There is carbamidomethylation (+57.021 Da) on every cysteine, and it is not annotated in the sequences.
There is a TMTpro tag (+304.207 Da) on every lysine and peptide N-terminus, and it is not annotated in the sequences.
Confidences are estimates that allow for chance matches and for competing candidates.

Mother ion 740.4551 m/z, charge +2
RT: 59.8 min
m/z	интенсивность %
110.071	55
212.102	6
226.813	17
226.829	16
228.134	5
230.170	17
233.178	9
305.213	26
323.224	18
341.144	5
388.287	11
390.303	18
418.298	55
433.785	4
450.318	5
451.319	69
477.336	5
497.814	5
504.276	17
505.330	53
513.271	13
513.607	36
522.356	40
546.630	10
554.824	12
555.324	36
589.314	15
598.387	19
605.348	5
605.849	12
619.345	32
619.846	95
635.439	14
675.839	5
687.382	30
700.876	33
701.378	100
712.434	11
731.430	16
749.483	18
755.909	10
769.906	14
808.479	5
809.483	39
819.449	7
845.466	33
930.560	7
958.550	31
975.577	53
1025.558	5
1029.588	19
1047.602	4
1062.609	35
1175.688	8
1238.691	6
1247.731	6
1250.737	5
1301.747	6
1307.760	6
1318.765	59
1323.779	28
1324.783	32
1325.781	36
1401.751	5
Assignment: LSPENIAK
Match probability: 75%
Close rivals: LSPENLAK 20%
Measured neutral mass: 1478.896 Da
Labelled peaks for the leading candidate: y_1 +K 451.319, y_2 +A 522.356, y_3 +I 635.439, y_4 +N 749.483, y_6 +PE 975.577, y_7 +S 1062.609, b_1 +L 418.298, b_2 +S 505.330, b_4 +PE 731.430, b_5 +N 845.466, b_6 +I 958.550, b_7 +A 1029.588, a_1 390.303, a_2 477.336, a_6 930.560, int PEN 341.144, cleaved tag 305.213

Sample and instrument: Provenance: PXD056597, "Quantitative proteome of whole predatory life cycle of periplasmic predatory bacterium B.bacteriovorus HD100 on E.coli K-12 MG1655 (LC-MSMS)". Species sampled: Bdellovibrio bacteriovorus HD100. Sample details: strain: HD100 and K-12 MG1655; material: cell pellet; genotype: wild type; medium: Ca/HEPES buffer. Enzymatic digestion was performed using trypsin. Acquired on Orbitrap Fusion Lumos.